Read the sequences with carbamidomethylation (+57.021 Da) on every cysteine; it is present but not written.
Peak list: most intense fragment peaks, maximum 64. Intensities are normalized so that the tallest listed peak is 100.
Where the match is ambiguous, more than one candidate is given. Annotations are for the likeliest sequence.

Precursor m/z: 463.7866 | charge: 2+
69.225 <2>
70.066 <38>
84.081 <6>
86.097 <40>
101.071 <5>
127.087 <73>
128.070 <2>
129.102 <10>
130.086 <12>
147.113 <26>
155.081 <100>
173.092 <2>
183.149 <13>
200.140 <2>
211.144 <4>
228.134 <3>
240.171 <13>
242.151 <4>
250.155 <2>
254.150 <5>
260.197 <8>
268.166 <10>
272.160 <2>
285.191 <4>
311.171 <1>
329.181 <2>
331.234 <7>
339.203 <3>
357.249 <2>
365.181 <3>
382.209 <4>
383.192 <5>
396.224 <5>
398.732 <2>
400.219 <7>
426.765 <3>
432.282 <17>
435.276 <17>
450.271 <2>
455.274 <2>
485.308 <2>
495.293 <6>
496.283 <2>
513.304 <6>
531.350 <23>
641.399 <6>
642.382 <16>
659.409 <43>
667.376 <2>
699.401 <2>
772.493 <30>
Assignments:
* 147.11 = y1
* 260.20 = y2
* 331.23 = y3
* 432.28 = y4
* 531.35 = y5
* 659.41 = y6
* 772.49 = y7
* 435.28 = y8++
* 155.08 = b2
* 268.17 = b3
* 396.22 = b4
* 495.29 = b5
* 667.38 = b7
* 129.10 = y1-H2O
* 130.09 = y1-NH3
* 641.40 = y6-H2O
* 642.38 = y6-NH3
* 426.77 = y8-NH3++
* 250.16 = b3-H2O
* 127.09 = a2
* 240.17 = a3
* 455.27 = precursor-NH3++
* 173.09 = internal TA
* 183.15 = internal PI-CO
* 200.14 = internal QV-CO
* 211.14 = internal PI
* 228.13 = internal QV
* 242.15 = internal IQ
* 254.15 = internal VTA-H2O
* 272.16 = internal VTA
* 311.17 = internal QVT-H2O
* 329.18 = internal QVT
* 339.20 = internal PIQ
* 400.22 = internal QVTA
* 70.07 = imm(P)
* 84.08 = imm(K-NH3)
* 86.10 = imm(L/I)
* 101.07 = imm(Q)
Sequence: GPIQVTAIK, 0.99
Chemical formula: C42H75N11O12
Explained intensity: 94%
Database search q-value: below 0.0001
Residues whose order the peaks leave open: none

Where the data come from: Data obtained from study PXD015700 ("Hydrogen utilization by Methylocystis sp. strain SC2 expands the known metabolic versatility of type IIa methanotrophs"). Organism: Methylocystis hydrogenophila. Sample details: strain: SC2; material: cells. The digest was prepared with trypsin. Tandem mass spectra were obtained on Q Exactive.